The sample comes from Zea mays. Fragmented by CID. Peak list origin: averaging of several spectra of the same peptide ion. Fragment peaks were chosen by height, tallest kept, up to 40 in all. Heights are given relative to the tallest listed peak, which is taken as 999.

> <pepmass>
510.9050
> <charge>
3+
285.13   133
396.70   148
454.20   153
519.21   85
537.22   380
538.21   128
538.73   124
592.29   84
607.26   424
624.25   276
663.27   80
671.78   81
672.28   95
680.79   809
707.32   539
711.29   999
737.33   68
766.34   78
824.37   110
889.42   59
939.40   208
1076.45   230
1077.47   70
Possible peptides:
  GLFHHDISSC[Carbamidomethyl]ETK, probability 0.99
Cleavages seen: 8 of 12
Labelled peaks:
mz,ion
285.13,internal FH
454.20,y11 3+
519.21,y4-H2O
537.22,internal FHHD
538.21,internal FHHD isotope
538.73,y9 2+
592.29,b5
607.26,y10 2+
624.25,y5
671.78,y11-H2O 2+
672.28,y11-NH3 2+
680.79,y11 2+
707.32,b6
711.29,y6
737.33,y12 2+
824.37,y7
889.42,b8-H2O
939.40,y8
1076.45,y9
1077.47,y9 isotope